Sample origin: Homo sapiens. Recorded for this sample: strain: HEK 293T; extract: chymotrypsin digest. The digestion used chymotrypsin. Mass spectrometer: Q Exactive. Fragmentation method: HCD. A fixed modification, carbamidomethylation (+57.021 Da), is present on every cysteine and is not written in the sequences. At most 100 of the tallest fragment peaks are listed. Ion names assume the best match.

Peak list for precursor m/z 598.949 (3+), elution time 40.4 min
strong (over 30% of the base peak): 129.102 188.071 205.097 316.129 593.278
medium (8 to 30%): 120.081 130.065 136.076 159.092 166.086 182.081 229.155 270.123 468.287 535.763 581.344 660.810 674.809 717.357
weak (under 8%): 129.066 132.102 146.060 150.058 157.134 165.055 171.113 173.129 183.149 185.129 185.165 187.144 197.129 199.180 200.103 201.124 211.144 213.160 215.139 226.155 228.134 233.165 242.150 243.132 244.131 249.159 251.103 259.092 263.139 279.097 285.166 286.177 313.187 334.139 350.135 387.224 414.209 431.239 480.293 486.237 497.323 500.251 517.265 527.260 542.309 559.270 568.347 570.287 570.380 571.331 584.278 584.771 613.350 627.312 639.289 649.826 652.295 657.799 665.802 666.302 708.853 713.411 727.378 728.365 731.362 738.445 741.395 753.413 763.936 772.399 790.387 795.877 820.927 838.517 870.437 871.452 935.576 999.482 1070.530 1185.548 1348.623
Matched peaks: 205.097 y(1), 334.139 y(2), 285.166 b(2), 414.209 b(3), 542.309 b(4), 613.350 b(5), 741.395 b(6), 870.437 b(7), 999.482 b(8), 500.251 b(8) 2+, 1070.530 b(9), 535.763 b(9) 2+, 1185.548 b(10), 593.278 b(10) 2+, 1348.623 b(11), 674.809 b(11) 2+, 731.362 b(12) 2+, 795.877 b(13) 2+, 316.129 y(2)-H2O, 263.139 b(4)-NH3 2+, 527.260 b(9)-NH3 2+, 584.278 b(10)-H2O 2+, 584.771 b(10)-NH3 2+, 665.802 b(11)-H2O 2+, 666.302 b(11)-NH3 2+, 350.135 internal ADY, 136.076 Imm-Y, 159.092 Imm-W
Proposed sequence: RQEKAQEEADYIEW
Estimated confidence: confident, 99%
Share of listed intensity explained: 40% | Protein: Protein KRI1 homolog (KRI1, Q8N9T8) | Species: Homo sapiens | Stretches of unproven order: R1-Q2